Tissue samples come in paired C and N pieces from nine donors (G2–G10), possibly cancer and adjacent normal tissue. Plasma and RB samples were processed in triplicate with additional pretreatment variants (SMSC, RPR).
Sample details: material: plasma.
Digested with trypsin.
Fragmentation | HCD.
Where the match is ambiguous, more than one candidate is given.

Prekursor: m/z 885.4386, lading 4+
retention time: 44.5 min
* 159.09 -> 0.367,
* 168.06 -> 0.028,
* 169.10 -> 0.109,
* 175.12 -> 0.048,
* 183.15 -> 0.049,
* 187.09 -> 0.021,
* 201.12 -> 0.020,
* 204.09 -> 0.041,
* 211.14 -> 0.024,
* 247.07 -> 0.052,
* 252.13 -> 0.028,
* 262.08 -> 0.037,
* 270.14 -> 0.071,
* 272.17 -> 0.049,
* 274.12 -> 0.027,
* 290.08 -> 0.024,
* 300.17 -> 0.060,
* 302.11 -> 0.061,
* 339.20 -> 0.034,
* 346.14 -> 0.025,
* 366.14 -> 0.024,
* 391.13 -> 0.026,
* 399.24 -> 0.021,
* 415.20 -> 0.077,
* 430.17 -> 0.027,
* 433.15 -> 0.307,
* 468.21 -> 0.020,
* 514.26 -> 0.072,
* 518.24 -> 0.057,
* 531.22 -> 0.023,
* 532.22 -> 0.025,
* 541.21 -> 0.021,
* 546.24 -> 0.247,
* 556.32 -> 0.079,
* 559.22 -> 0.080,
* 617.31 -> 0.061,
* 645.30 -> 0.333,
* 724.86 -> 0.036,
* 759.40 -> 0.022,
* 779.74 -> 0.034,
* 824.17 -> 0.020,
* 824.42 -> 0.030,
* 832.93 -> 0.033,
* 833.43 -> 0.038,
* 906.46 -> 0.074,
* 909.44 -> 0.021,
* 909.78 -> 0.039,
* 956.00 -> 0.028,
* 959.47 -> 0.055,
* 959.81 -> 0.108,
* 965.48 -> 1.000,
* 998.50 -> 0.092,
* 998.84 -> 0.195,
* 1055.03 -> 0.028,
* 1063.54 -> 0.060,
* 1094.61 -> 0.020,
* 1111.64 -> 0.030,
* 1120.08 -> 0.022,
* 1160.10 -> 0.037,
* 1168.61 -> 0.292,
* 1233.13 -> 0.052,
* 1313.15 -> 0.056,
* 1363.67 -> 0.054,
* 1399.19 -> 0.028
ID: MDWLVPATC[+57.0215]EPIQSVFFFSGDKYYRVNLR
Chance of being right: 0.99
Elemental formula: C164H240N40O44S2
Theoretical neutral mass: 3537.7214 Da
Bond coverage: 17 of 28
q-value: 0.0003
Order not shown by the fragments: M1-D2, Q13-S14, F18-D21, K22-L28
Interpreted peaks:
* 159.09 -> 0.367 (immonium W),
* 168.06 -> 0.028 (n/a),
* 169.10 -> 0.109 (internal PA),
* 175.12 -> 0.048 (y1),
* 183.15 -> 0.049 (internal PI-CO),
* 187.09 -> 0.021 (n/a),
* 201.12 -> 0.020 (n/a),
* 204.09 -> 0.041 (n/a),
* 211.14 -> 0.024 (internal PI),
* 247.07 -> 0.052 (b2),
* 252.13 -> 0.028 (internal PAT-H2O),
* 262.08 -> 0.037 (internal TC[+57.0215]),
* 270.14 -> 0.071 (internal PAT),
* 272.17 -> 0.049 (internal WL-CO),
* 274.12 -> 0.027 (internal DW-CO),
* 290.08 -> 0.024 (internal C[+57.0215]E),
* 300.17 -> 0.060 (internal WL),
* 302.11 -> 0.061 (internal DW),
* 339.20 -> 0.034 (internal PIQ),
* 346.14 -> 0.025 (n/a),
* 366.14 -> 0.024 (n/a),
* 391.13 -> 0.026 (internal TC[+57.0215]E),
* 399.24 -> 0.021 (internal WLV),
* 415.20 -> 0.077 (internal DWL),
* 430.17 -> 0.027 (internal PATC[+57.0215]),
* 433.15 -> 0.307 (b3),
* 468.21 -> 0.020 (n/a),
* 514.26 -> 0.072 (internal DWLV),
* 518.24 -> 0.057 (a4),
* 531.22 -> 0.023 (n/a),
* 532.22 -> 0.025 (n/a),
* 541.21 -> 0.021 (n/a),
* 546.24 -> 0.247 (b4),
* 556.32 -> 0.079 (y8^2),
* 559.22 -> 0.080 (internal PATC[+57.0215]E),
* 617.31 -> 0.061 (a5),
* 645.30 -> 0.333 (b5),
* 724.86 -> 0.036 (n/a),
* 759.40 -> 0.022 (y12^2),
* 779.74 -> 0.034 (n/a),
* 824.17 -> 0.020 (n/a),
* 824.42 -> 0.030 (y13-NH3^2),
* 832.93 -> 0.033 (y13^2),
* 833.43 -> 0.038 (y13^2 13C),
* 906.46 -> 0.074 (y14^2),
* 909.44 -> 0.021 (y22^3),
* 909.78 -> 0.039 (y22^3 13C),
* 956.00 -> 0.028 (y15^2),
* 959.47 -> 0.055 (n/a),
* 959.81 -> 0.108 (n/a),
* 965.48 -> 1.000 (y24^3),
* 998.50 -> 0.092 (y25^3),
* 998.84 -> 0.195 (y25^3 13C),
* 1055.03 -> 0.028 (y17-NH3^2),
* 1063.54 -> 0.060 (y17^2),
* 1094.61 -> 0.020 (y8-NH3),
* 1111.64 -> 0.030 (y8),
* 1120.08 -> 0.022 (y18^2),
* 1160.10 -> 0.037 (y19-NH3^2),
* 1168.61 -> 0.292 (y19^2),
* 1233.13 -> 0.052 (y20^2),
* 1313.15 -> 0.056 (y21^2),
* 1363.67 -> 0.054 (y22^2),
* 1399.19 -> 0.028 (y23^2)